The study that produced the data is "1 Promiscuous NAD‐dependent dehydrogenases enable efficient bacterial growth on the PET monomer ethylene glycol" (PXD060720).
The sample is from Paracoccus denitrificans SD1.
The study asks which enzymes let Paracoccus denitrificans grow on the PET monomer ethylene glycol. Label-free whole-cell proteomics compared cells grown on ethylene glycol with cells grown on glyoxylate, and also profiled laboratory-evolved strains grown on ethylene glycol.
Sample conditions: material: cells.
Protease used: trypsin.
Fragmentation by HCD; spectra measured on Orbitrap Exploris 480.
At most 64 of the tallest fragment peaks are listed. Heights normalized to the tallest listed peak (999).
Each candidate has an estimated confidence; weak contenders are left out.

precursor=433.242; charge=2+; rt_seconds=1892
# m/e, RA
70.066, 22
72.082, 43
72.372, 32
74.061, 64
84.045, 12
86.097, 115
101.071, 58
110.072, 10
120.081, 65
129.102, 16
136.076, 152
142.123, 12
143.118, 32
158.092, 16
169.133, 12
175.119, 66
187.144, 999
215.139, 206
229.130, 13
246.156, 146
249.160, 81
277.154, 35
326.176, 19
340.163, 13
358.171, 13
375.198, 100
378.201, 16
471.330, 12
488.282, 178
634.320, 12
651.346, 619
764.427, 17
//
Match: TLYIEAR (very strong, 99%)
Calculated mass: 864.4705 Da
Explained intensity: 90%
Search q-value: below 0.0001
Stretches of unproven order: none
Labelled peaks: 74.061 a(1), 84.045 E-H2O immonium, 86.097 L/I immonium, 136.076 Y immonium, 158.092 y(1)-NH3, 175.119 y(1), 187.144 a(2), 215.139 b(2), 229.130 y(2)-NH3, 246.156 y(2), 249.160 internal LY-CO, 277.154 internal LY, 326.176 y(5)(2+), 358.171 y(3)-NH3, 375.198 y(3), 378.201 b(3), 488.282 y(4), 634.320 y(5)-NH3, 651.346 y(5), 764.427 y(6)